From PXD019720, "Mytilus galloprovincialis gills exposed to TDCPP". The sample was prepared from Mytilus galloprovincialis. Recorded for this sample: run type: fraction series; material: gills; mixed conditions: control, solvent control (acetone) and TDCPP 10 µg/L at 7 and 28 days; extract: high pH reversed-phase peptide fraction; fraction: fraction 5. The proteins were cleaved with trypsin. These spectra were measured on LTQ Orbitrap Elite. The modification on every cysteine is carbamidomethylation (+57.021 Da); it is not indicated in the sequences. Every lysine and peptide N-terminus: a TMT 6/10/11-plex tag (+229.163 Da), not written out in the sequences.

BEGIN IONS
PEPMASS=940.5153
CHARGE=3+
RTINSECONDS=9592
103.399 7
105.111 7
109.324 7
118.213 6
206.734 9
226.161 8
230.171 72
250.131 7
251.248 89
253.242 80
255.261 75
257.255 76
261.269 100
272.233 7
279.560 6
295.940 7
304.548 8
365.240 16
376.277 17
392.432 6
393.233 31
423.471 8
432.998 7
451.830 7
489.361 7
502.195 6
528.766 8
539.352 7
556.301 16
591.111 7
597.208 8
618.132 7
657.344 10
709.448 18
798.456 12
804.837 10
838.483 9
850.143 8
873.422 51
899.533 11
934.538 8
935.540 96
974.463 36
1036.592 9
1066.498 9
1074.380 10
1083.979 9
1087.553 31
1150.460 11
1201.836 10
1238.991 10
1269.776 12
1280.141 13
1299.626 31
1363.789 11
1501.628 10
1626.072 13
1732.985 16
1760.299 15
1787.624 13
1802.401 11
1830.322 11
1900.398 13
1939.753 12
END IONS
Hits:
* YYTTDTLPDIKDPEGYIK	almost certain, 99%
PTMs: only the fixed ones
Molecular formula: C122[13C]12H206N23[15N]3O39
Error: -0.3 ppm
Bond coverage: 12 of 17
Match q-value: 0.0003
Taxon: Mytilus galloprovincialis
Residues whose order the peaks leave open: T4-D5, P8-D9, I10-D12, G15-Y16
Fragment ions: 230.171 tag ion, 365.240 a1+, 376.277 y1+, 393.233 b1+, 489.361 y2+, 556.301 b2+, 657.344 b3+, 709.448 y4+, 798.456 int. PDIKD, 838.483 y5+, 873.422 b5+, 935.540 y6+, 974.463 b6+, 1087.553 b7+, 1299.626 b9+, 1732.985 y11+